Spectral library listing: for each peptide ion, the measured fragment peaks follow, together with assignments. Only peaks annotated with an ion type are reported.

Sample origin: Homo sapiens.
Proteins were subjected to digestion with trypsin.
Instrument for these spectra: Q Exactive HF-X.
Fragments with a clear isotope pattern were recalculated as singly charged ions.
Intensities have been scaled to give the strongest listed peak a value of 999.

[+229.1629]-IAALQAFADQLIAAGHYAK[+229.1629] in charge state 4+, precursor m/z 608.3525
101.071 / 217 [immonium Q]
110.072 / 82 [immonium H]
120.081 / 662 [immonium F]
187.072 / 63 [int AD]
191.118 / 128 [int AF-CO]
195.088 / 43 [int GH]
219.113 / 103 [int AF]
230.171 / 158 [tag ion]
242.151 / 93 [int LQ]
244.094 / 175 [int DQ]
266.125 / 42 [int AGH]
315.131 / 197 [int ADQ]
315.260 / 35 [a1]
334.141 / 48 [int FAD]
357.178 / 90 [int DQL]
358.152 / 30 [int GHY]
376.277 / 189 [y1]
414.292 / 213 [b2]
428.215 / 93 [int ADQL]
438.252 / 55 [y6++]
447.314 / 328 [y2]
457.335 / 39 [a3]
462.198 / 27 [int FADQ]
485.330 / 999 [b3]
570.420 / 38 [a4]
598.415 / 741 [b4]
610.379 / 397 [y3]
726.473 / 474 [b5]
747.438 / 254 [y4]
780.482 / 34 [b6-NH3]
797.511 / 359 [b6]
804.458 / 415 [y5]
875.497 / 219 [y6]
946.534 / 483 [y7]
1059.619 / 297 [y8]
1172.702 / 97 [y9]
1283.737 / 40 [y10-NH3]
1415.788 / 71 [y11]
1486.826 / 78 [y12]
2430.395 / 564 [p]
Confidence: 99%

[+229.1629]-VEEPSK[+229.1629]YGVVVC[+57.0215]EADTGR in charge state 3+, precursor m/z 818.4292
112.087 / 27 [immonium R-NH3]
133.043 / 43 [immonium C(cam)]
158.093 / 32 [y1-NH3]
175.119 / 136 [y1]
230.170 / 315 [tag ion]
301.243 / 33 [a1]
329.238 / 53 [b1]
333.188 / 294 [y3]
355.234 / 32 [int GVVV]
458.281 / 67 [b2]
559.330 / 28 [a3]
587.325 / 82 [b3]
808.327 / 33 [y7]
903.493 / 29 [b12++]
907.395 / 34 [y8]
1006.463 / 29 [y9]
1128.666 / 36 [b6]
1162.549 / 33 [y11]
1325.616 / 36 [y12]
1348.754 / 83 [b8]
1419.828 / 76 [a9]
1447.822 / 137 [b9]
1518.899 / 22 [a10]
1546.890 / 105 [b10]
1866.956 / 150 [y15]
1996.000 / 38 [y16]
2121.098 / 94 [b15]
2125.046 / 44 [y17]
2453.274 / 999 [p]
Confidence: 99%

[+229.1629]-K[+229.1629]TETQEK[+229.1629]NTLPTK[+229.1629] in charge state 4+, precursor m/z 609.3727
102.055 / 123 [immonium E]
230.170 / 612 [tag ion]
376.275 / 333 [y1]
477.323 / 136 [y2]
574.376 / 999 [y3]
687.460 / 101 [y4]
817.518 / 130 [b3]
1646.968 / 402 [b8]
1720.020 / 363 [a9]
1730.005 / 176 [b9-H2O]
1748.017 / 824 [b9]
1833.106 / 389 [a10]
1843.088 / 98 [b10-H2O]
1861.101 / 536 [b10]
Confidence: 99%